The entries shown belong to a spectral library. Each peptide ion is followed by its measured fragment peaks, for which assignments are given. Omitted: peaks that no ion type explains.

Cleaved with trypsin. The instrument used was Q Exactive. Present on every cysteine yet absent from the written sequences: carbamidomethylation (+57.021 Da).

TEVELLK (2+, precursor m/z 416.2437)
203.103 -- 1.00 "a2"
213.087 -- 0.04 "b2-H2O"
231.098 -- 0.46 "b2"
242.187 -- 0.05 "y2-H2O"
260.197 -- 0.45 "y2"
312.153 -- 0.04 "b3-H2O"
330.167 -- 0.03 "b3"
340.150 -- 0.05 "internal-EVE-H2O"
342.204 -- 0.43 "internal-VEL"
358.161 -- 0.07 "internal-EVE"
373.283 -- 0.29 "y3"
471.244 -- 0.03 "internal-EVEL"
484.314 -- 0.11 "y4-H2O"
502.324 -- 0.16 "y4"
601.394 -- 0.71 "y5"
730.435 -- 0.22 "y6"
How sure: strong

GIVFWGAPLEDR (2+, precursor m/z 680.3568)
159.092 -- 0.13 "Imm-W"
171.113 -- 0.34 "b2"
175.119 -- 0.25 "y1"
183.150 -- 0.04 "internal-PL-CO"
211.143 -- 0.02 "internal-PL"
219.149 -- 0.10 "internal-VF-CO"
244.109 -- 0.04 "internal-WG"
247.145 -- 0.06 "internal-VF"
270.182 -- 0.47 "b3"
290.147 -- 0.15 "y2"
306.159 -- 0.05 "internal-FW-CO"
334.156 -- 0.10 "internal-FW"
391.177 -- 0.11 "internal-FWG"
490.248 -- 0.04 "internal-VFWG"
612.299 -- 0.05 "y5-NH3"
629.324 -- 0.35 "y5"
757.383 -- 1.00 "y7"
943.462 -- 0.62 "y8"
1090.527 -- 0.30 "y9"
How sure: very strong

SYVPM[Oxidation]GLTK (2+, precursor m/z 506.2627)
223.108 -- 1.00 "a2"
245.095 -- 0.05 "internal-PM[Oxidation]"
248.161 -- 0.02 "y2"
251.103 -- 0.52 "b2"
302.117 -- 0.04 "internal-PM[Oxidation]G"
331.681 -- 0.05 "y6²⁺"
350.172 -- 0.01 "b3"
415.202 -- 0.06 "internal-PM[Oxidation]GL"
418.266 -- 0.07 "y4"
501.304 -- 0.02 "y5-CH4SO"
516.253 -- 0.01 "internal-PM[Oxidation]GLT"
565.304 -- 0.02 "y5"
598.358 -- 0.33 "y6-CH4SO"
644.346 -- 0.01 "y6-H2O"
662.356 -- 0.42 "y6"
697.423 -- 0.09 "y7-CH4SO"
761.429 -- 0.11 "y7"
How sure: very strong

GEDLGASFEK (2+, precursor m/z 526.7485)
159.077 -- 0.72 "a2"
187.072 -- 0.80 "b2"
216.098 -- 0.15 "internal-GAS"
258.145 -- 0.15 "y2-H2O"
276.157 -- 0.18 "y2"
284.089 -- 0.15 "b3-H2O"
302.099 -- 0.79 "b3"
357.177 -- 0.08 "internal-DLGA"
423.225 -- 0.19 "y3"
510.259 -- 0.29 "y4"
581.293 -- 0.14 "y5"
638.314 -- 1.00 "y6"
751.400 -- 0.27 "y7"
866.426 -- 0.43 "y8"
How sure: very strong

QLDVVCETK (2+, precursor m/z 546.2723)
84.045 -- 0.44 "Imm-E-H2O"
84.081 -- 0.48 "Imm-K-NH3"
86.097 -- 1.00 "Imm-L/I"
88.040 -- 0.19 "Imm-D"
101.071 -- 0.24 "a1"
102.055 -- 0.17 "Imm-E"
129.102 -- 0.64 "y1-H2O"
130.086 -- 0.12 "y1-NH3"
133.043 -- 0.13 "Imm-C(cam)"
147.113 -- 0.17 "y1"
187.107 -- 0.17 "internal-DV-CO"
214.154 -- 0.66 "a2"
215.103 -- 0.12 "internal-DV"
225.122 -- 0.39 "b2-NH3"
230.151 -- 0.13 "y2-H2O"
242.149 -- 0.12 "b2"
248.160 -- 0.58 "y2"
340.150 -- 0.20 "b3-NH3"
359.191 -- 0.12 "y3-H2O"
537.230 -- 0.79 "y4"
537.766 -- 0.51 "parent-NH3²⁺"
636.299 -- 0.88 "y5"
735.362 -- 0.17 "y6"
850.395 -- 0.40 "y7"
963.471 -- 0.15 "y8"
How sure: very strong